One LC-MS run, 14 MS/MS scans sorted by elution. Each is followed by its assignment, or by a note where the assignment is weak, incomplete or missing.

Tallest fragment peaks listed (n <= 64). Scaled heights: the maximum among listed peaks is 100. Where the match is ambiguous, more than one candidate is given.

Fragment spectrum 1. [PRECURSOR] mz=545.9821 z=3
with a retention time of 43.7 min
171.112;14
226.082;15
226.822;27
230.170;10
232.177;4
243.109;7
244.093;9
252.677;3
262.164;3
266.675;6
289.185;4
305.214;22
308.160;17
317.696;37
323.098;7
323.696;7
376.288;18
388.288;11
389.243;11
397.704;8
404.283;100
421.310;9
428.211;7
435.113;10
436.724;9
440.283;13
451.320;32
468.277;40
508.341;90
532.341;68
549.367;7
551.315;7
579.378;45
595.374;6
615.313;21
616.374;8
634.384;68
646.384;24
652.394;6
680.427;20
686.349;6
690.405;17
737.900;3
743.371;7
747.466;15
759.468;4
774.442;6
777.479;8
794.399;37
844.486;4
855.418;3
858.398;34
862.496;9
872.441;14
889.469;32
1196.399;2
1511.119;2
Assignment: none found

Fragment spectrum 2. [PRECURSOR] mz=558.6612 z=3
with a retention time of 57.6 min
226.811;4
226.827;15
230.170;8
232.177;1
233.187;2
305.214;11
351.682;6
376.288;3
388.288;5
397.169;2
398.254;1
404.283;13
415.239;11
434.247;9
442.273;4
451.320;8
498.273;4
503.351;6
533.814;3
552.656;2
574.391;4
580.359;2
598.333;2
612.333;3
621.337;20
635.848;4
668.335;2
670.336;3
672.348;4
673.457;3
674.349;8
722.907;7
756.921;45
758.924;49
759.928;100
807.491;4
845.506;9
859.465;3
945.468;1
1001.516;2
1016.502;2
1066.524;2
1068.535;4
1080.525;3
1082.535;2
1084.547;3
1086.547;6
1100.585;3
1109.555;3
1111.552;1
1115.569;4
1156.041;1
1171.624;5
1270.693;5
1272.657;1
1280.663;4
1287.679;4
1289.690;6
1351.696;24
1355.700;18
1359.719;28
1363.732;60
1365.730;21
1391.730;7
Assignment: (tmtpro)-VVAVGDQVEK(tmtpro) plus a sodium ion in place of a proton (+21.982 Da), site not determined
P(correct): 0.40
Alternatives: none of these [0.60]
Fragment annotation: cleaved tag (305.214), a1 (376.288), b1 (404.283), y1 (451.320), b2 (503.351), parent-H2O 3+ (552.656), b3 (574.391), y2 (580.359), y9 2+ (635.848), b4 (673.457), y4 (807.491), y6 (1001.516), y7 (1100.585), y8 (1171.624), y9 (1270.693)

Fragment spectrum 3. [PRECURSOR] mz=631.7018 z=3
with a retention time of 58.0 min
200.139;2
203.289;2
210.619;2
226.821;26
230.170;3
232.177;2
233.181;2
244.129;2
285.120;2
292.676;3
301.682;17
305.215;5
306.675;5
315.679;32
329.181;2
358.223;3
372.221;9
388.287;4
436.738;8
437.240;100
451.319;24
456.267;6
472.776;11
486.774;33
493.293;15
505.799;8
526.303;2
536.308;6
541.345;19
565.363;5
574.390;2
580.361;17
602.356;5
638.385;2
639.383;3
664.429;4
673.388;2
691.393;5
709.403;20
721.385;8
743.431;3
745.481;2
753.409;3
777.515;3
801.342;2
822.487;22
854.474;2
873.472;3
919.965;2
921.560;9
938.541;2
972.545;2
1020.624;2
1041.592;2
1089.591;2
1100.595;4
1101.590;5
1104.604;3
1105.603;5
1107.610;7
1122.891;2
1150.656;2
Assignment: no peptide assigned

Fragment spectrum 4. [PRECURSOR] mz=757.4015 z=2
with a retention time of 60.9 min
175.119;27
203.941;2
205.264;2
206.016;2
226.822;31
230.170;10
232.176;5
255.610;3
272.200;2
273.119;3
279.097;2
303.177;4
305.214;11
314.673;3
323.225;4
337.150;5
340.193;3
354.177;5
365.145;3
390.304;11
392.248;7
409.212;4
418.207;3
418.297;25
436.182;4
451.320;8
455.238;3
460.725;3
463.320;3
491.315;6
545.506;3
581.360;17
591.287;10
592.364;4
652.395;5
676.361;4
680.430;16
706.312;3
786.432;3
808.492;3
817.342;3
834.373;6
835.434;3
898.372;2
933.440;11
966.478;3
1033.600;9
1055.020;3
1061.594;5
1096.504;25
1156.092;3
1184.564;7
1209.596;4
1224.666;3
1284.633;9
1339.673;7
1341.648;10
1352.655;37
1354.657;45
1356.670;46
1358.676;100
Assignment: (tmtpro)-LYVQD(-h2o)GVYDR
P(correct): 0.45
Alternatives: none of these [0.55]
Fragment annotation: y1 (175.119), y2-NH3 (273.119), cleaved tag (305.214), a1 (390.304), b1 (418.297), y3-NH3 (436.182), b2 (581.360), y5-H2O (591.287), b3 (680.430), y6 (706.312), b4 (808.492), y7-NH3 (817.342), y7 (834.373), y8 (933.440), a7 (1033.600), b7 (1061.594), y9 (1096.504), b8 (1224.666), b9 (1339.673)

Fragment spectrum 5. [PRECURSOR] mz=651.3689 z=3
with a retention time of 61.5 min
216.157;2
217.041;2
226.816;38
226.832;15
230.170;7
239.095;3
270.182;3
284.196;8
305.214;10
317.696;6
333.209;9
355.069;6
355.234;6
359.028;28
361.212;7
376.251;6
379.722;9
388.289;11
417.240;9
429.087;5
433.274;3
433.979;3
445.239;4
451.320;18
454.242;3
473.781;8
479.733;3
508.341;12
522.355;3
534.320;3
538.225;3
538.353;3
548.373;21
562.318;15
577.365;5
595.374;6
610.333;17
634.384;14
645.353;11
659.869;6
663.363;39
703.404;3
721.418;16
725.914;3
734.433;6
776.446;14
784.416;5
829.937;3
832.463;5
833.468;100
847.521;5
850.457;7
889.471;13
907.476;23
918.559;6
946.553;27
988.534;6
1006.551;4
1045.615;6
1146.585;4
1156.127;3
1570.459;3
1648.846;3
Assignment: (tmtpro)-AGETLGIVGESGS(-h2o)GK(tmtpro)
P(correct): 0.80
Alternatives: none of these [0.20]
Fragment annotation: internal-GIV (270.182), internal-LGI (284.196), cleaved tag (305.214), y4 2+ (317.696), y5 2+ (361.212), b1 (376.251), b2 (433.274), y7-H2O 2+ (445.239), y1 (451.320), y7 2+ (454.242), y2 (508.341), a3 (534.320), b3 (562.318), y3 (577.365), y4 (634.384), b4-H2O (645.353), b4 (663.363), y5-H2O (703.404), y5 (721.418), b5 (776.446), b6 (833.468), y6 (850.457), y7-H2O (889.471), y7 (907.476), a7 (918.559), b7 (946.553), y8-H2O (988.534), y8 (1006.551), b8 (1045.615)

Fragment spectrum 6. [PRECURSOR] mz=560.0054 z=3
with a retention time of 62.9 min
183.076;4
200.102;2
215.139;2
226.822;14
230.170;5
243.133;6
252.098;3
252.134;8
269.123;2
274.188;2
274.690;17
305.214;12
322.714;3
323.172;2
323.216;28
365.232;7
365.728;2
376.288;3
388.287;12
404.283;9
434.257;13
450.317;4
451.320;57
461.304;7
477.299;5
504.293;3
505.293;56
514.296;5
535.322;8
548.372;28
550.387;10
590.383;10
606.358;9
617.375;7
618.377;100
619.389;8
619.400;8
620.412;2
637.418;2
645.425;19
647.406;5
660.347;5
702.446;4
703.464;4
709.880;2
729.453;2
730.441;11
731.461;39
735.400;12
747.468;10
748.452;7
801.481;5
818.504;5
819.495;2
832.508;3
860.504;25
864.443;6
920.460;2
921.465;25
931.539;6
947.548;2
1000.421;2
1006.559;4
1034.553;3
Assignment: (tmtpro)-EAILEAQS(-h2o)VK(tmtpro)
P(correct): 0.85
Alternatives: none of these [0.15]
Chemical formula: C63[13C]14H130N14[15N]4O22
Order taken from the database: Q7-S8
Fragment annotation: internal-AQ (200.102), internal-LE-CO (215.139), internal-LE (243.133), internal-AQS(-h2o) (269.123), cleaved tag (305.214), y4-H2O 2+ (365.232), y4-NH3 2+ (365.728), b1 (434.257), y1 (451.320), a2 (477.299), b2 (505.293), y2 (550.387), a3 (590.383), b3 (618.377), a4 (703.464), y4-H2O (729.453), y4-NH3 (730.441), b4 (731.461), y4 (747.468), y5-NH3 (801.481), y5 (818.504), a5 (832.508), b5 (860.504), b6 (931.539), y6 (947.548)

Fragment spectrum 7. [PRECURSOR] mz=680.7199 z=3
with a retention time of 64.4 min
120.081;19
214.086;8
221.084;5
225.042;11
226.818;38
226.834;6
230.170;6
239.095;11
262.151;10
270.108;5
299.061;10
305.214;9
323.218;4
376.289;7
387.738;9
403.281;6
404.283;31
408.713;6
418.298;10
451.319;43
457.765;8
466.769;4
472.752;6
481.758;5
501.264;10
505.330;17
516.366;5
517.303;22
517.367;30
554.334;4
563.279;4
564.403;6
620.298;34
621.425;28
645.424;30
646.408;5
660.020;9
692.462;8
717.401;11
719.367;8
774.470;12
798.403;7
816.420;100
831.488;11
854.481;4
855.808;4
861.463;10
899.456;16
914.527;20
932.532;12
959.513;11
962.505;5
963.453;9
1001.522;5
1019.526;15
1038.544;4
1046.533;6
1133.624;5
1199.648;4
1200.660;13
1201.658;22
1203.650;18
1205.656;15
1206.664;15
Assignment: (tmtpro)-ISP(ox)DQTGIDTAGIK(tmtpro)
P(correct): 0.60
Alternatives: none of these [0.40]
Fragment annotation: cleaved tag (305.214), b1 (418.298), y1 (451.319), b2 (505.330), y2 (564.403), y3 (621.425), y4 (692.462), b5 (861.463), b6 (962.505), b7-H2O (1001.522), b7 (1019.526)

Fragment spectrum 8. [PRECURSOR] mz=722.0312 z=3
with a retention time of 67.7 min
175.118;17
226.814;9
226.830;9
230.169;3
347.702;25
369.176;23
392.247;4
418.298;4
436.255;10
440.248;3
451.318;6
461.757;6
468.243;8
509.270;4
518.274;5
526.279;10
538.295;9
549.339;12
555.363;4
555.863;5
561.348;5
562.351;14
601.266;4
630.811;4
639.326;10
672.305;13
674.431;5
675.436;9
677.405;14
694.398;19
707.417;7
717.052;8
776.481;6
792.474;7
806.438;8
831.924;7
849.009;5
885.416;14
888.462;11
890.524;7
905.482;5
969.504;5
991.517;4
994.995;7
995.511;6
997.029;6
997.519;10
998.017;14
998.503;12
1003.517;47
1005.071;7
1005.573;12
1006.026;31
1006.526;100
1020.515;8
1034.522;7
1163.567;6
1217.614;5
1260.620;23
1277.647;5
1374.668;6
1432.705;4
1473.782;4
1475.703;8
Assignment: (tmtpro)-MIQEQTMLNVAD(-h2o)NSGAR
P(correct): 0.25
Alternatives: (tmtpro)-MIQEQTMLNVADNS(-h2o)GAR [0.15]; none of these [0.60]
Fragment annotation, taking the likeliest candidate: y1 (175.118), b1 (436.255), b2 (549.339), y6 (601.266), y7 (672.305), b4 (806.438), y9 (885.416), y10 (998.503)

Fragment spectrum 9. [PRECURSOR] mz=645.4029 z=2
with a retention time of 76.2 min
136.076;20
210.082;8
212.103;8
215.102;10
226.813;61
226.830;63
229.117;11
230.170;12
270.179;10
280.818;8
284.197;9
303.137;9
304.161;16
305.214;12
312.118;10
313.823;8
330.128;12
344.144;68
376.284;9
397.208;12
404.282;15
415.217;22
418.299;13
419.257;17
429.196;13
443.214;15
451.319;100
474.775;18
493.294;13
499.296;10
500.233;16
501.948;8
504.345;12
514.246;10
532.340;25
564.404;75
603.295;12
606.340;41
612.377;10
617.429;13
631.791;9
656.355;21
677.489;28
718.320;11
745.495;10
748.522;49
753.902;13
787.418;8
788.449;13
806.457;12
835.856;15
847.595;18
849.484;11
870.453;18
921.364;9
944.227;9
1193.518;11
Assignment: LDDVVALIK(tmtpro)
P(correct): 0.99
Chemical formula: C53[13C]7H105N11[15N]2O17
Order taken from the database: L1-D2
Fragment annotation: b2 (229.117), internal-VVA (270.179), internal-VAL (284.197), cleaved tag (305.214), internal-DDV (330.128), b3 (344.144), a4 (415.217), internal-DDVV (429.196), b4 (443.214), y1 (451.319), y2 (564.404), y3 (677.489), y4 (748.522), y5 (847.595)

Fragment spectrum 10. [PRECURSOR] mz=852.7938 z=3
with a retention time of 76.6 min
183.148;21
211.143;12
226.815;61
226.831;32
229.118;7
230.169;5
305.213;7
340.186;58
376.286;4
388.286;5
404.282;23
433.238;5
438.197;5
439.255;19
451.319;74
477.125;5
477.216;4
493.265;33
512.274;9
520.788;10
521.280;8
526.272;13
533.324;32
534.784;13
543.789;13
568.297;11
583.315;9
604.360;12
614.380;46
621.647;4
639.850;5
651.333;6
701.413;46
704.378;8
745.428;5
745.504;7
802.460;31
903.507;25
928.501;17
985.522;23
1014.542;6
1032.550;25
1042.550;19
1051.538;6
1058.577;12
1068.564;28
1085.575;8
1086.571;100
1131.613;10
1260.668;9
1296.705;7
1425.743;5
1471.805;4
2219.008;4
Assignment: (tmtpro)-VEAD(-h2o)LNGTPIEVETTSYK(tmtpro)
P(correct): 0.85
Alternatives: none of these [0.15]
Chemical formula: C101[13C]14H184N22[15N]4O38
Source protein: Major outer membrane protein (Bd0427, Q6MQN4)
Protein positions: 216-233
Order taken from the database: D4-N6, P9-I10
Fragment annotation: internal-PI-CO (183.148), internal-PI (211.143), internal-EV (229.118), cleaved tag (305.213), internal-PIE (340.186), a1 (376.286), b1 (404.282), internal-PIEV (439.255), y1 (451.319), b2 (533.324), internal-PIEVE (568.297), b3 (604.360), y2 (614.380), y3 (701.413), y4 (802.460), y5 (903.507), b6 (928.501), b7 (985.522), y6-H2O (1014.542), y6 (1032.550), a8 (1058.577), b8-H2O (1068.564), b8 (1086.571), y7 (1131.613), y8 (1260.668), b10 (1296.705), b11 (1425.743)

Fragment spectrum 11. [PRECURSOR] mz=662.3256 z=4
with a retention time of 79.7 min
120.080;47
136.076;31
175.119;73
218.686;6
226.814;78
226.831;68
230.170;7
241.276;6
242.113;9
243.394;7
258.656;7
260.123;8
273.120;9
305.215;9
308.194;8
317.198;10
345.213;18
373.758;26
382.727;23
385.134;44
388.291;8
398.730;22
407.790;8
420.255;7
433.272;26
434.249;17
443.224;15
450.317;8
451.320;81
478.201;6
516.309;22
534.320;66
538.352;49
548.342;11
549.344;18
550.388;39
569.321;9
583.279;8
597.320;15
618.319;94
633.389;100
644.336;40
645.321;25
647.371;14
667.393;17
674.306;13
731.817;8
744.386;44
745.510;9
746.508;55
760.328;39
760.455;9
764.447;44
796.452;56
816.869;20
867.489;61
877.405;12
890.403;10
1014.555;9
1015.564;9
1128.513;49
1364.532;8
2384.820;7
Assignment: (tmtpro)-QTVYAFLGDGEMDEPESK(tmtpro) and a sodium ion in place of a proton (+21.982 Da), position not fixed by the fragments
P(correct): 0.90
Fragment annotation: F immonium (120.080), Y immonium (136.076), cleaved tag (305.215), y4 2+ (382.727), b1 (433.272), y1 (451.320), b2-H2O (516.309), b2 (534.320), y2 (538.352), b3 (633.389), y3 (667.393), y9 2+ (674.306), y10 2+ (731.817), y11 2+ (760.328), y4 (764.447), b4 (796.452), y12 2+ (816.869), b5 (867.489), y13 2+ (890.403), b6 (1014.555), b6 iso1 (1015.564)

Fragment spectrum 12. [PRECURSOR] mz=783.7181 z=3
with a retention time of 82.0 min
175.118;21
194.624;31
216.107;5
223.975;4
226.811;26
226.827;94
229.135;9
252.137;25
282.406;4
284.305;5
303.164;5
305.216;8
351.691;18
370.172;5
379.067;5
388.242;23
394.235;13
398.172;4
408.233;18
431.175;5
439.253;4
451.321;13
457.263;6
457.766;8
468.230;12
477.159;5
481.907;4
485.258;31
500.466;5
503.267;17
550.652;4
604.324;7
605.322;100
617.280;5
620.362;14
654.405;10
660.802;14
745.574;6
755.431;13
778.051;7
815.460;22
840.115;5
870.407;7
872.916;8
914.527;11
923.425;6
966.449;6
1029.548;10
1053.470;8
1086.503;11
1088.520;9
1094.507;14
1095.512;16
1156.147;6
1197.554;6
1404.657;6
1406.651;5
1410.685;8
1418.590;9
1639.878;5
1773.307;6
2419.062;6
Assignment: (tmtpro)-GENPLVDSYSAFFDN(deam)GRR
P(correct): 0.90
Chemical formula: C97[13C]7H154N26[15N]2O34
Order taken from the database: G1-N3, P4-L5, Y9-D14, G16-R17
Fragment annotation: y1 (175.118), y3 2+ (194.624), y4 2+ (252.137), cleaved tag (305.216), y3 (388.242), y4-H2O (485.258), y4 (503.267), b3 (605.322), y10 2+ (617.280), y11 2+ (660.802), parent-NH3 3+ (778.051), b5 (815.460), y15 2+ (872.916), b6 (914.527), y8-NH3 (966.449), b7 (1029.548), y9-NH3 (1053.470), y12-NH3 (1418.590)

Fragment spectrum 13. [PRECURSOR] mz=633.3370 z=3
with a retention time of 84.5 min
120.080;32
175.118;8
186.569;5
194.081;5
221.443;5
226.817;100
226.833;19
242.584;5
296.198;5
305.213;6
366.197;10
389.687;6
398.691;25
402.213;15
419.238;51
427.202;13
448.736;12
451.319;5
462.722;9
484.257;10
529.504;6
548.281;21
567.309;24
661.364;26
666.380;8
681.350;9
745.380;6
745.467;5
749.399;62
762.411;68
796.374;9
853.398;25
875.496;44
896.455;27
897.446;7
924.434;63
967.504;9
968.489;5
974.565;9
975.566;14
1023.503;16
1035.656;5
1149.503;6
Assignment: (tmtpro)-N(deam)FNDGAVLTIEPFR
P(correct): 0.95
Chemical formula: C80[13C]7H133N19[15N]2O26
Source protein: Succinate dehydrogenase subunit B (sdhB, Q6MRP9)
Protein positions: 95-108
Order taken from the database: N1-F2, P12-F13
Fragment annotation: F immonium (120.080), y1 (175.118), cleaved tag (305.213), y3-NH3 (402.213), y3 (419.238), y4 (548.281), b2 (567.309), y5 (661.364), b3 (681.350), y6-NH3 (745.380), y6 (762.411), b4 (796.374), b5 (853.398), y7 (875.496), b6 (924.434), y8 (974.565), b7 (1023.503)

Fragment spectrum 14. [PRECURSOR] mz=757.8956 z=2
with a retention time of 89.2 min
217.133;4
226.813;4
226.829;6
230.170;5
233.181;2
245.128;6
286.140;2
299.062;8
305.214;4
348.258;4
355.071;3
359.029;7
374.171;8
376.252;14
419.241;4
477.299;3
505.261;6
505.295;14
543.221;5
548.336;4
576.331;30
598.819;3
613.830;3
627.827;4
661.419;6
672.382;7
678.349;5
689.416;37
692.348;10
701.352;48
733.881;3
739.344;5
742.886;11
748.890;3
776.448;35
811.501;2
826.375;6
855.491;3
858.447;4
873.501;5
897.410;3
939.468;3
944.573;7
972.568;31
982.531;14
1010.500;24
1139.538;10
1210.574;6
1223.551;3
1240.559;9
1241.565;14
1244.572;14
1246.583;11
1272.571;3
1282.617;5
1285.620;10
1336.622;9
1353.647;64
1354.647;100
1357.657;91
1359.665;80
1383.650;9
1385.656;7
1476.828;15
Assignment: (tmtpro)-AEAISPVPFEI with a potassium ion in place of a proton (+37.956 Da) (unlocalised)
P(correct): 0.90
Source protein: Small ribosomal subunit protein bS18 (rpsR, Q6MPB8)
Protein positions: 79-89
Fragment annotation: cleaved tag (305.214), a1 (348.258), b1 (376.252), a2 (477.299), b2 (505.295), y4 (543.221), a3 (548.336), b3 (576.331), a4 (661.419), b4 (689.416), y6 (739.344), parent-H2O 2+ (748.890), b5 (776.448), y7 (826.375), b6-H2O (855.491), b6 (873.501), y8 (939.468), a7 (944.573), b7 (972.568), y9 (1010.500), y10 (1139.538)

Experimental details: Enzyme used for proteolysis: trypsin. Acquired on Orbitrap Fusion Lumos.